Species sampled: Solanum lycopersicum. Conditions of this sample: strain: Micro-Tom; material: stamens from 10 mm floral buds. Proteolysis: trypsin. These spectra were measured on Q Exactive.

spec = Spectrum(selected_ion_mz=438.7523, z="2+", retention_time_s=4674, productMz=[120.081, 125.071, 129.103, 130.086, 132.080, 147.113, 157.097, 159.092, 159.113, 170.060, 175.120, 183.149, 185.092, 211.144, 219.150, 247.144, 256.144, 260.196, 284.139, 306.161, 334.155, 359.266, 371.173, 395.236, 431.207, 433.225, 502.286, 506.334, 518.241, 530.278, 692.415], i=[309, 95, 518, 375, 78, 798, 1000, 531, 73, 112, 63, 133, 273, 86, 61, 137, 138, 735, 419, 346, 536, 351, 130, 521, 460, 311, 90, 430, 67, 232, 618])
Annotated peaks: 120.081 is F immonium, 129.103 is y1-18, 130.086 is y1-17, 147.113 is y1, 157.097 is a2, 159.092 is W immonium, 185.092 is b2, 219.150 is FV-28 internal, 247.144 is FV internal, 256.144 is PW-28 internal, 260.196 is y2, 284.139 is PW internal, 306.161 is WF-28 internal, 334.155 is WF internal, 359.266 is y3, 371.173 is b3, 395.236 is y6^2, 431.207 is PWF internal, 433.225 is WFV internal, 506.334 is y4, 518.241 is b4, 530.278 is PWFV internal, 692.415 is y5
Call: SPWFVLK
Assignment confidence: 0.99
Lower-ranked matches: none in contention
Calculated monoisotopic mass: 875.4905 Da | Precursor error: -0.5 ppm | Matched intensity: 93% | Neutral mass: 875.490 Da | Order not shown by the fragments: none